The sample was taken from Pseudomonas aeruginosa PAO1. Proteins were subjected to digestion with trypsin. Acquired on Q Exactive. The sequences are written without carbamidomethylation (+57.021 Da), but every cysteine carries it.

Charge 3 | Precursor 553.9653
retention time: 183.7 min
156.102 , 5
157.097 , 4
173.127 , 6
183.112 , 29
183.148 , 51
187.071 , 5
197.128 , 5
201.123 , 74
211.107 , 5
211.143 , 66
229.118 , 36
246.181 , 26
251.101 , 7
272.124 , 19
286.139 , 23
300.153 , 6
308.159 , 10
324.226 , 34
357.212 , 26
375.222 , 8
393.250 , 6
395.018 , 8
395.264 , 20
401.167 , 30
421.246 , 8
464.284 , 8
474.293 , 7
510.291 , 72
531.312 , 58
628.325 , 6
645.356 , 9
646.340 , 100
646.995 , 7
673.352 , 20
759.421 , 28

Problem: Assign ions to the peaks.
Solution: 246.181 = y2 +VK | 375.222 = y3 +E | 474.293 = y4 +V | 531.312 = y5 +G | 646.340 = y6 +D | 759.421 = y7 +L | 229.118 = b2 +EV | 357.212 = y3-H2O | 628.325 = y6-H2O | 211.107 = b2-H2O | 308.159 = b3-H2O | 421.246 = b4-H2O | 201.123 = a2 | 157.097 = internal GV | 183.148 = internal PL-CO | 187.071 = internal AD | 197.128 = internal VP | 211.143 = internal PL | 272.124 = internal DGV | 286.139 = internal LDG | 300.153 = internal LAD | 324.226 = internal PLL | 395.264 = internal PLLA | 401.167 = internal DGVE | 510.291 = internal PLLAD | 673.352 = internal PLLADY

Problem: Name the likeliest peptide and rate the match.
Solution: {"EVPLLADYLDGVEVK": "99%"}

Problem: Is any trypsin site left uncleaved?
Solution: No missed sites.